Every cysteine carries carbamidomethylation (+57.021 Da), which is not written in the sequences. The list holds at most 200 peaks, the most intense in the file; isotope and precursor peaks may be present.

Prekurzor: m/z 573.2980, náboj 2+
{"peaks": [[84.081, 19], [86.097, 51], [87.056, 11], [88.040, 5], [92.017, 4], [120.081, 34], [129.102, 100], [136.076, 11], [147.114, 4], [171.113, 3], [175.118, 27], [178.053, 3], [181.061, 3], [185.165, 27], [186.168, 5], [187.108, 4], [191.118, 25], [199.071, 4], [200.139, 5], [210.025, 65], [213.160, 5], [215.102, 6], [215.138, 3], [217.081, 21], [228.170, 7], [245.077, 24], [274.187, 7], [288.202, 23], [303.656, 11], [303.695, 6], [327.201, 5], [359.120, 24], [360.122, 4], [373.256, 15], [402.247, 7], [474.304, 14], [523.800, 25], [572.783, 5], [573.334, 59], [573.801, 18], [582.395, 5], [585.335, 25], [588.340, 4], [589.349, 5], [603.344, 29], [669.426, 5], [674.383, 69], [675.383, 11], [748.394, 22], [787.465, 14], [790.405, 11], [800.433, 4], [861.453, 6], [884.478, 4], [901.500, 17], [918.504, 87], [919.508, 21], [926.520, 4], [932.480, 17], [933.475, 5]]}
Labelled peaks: 175.118 y1 | 274.187 y2 | 373.256 y3 | 474.304 y4 | 603.344 y5 | 674.383 y6 | 787.465 y7 | 901.500 y8 | 245.077 b2 | 359.120 b3 | 585.335 y5-H2O | 884.478 y8-NH3 | 88.040 a1 | 217.081 a2 | 86.097 imm(L/I) | 87.056 imm(N) | 360.122 b3 isotope | 675.383 y6 isotope
What it could be:
1. DENLAETVVR (confidence 99%)
Elemental formula: C47H80N14O19 | Intensity explained: 35% | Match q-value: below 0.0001

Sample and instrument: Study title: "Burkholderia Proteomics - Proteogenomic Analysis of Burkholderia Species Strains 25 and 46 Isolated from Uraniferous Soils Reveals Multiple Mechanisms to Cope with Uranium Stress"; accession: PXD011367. Sample origin: Burkholderia sp. H5.7(2011). Protease for the digest: trypsin. The mass spectrometer used for acquisition was Q Exactive.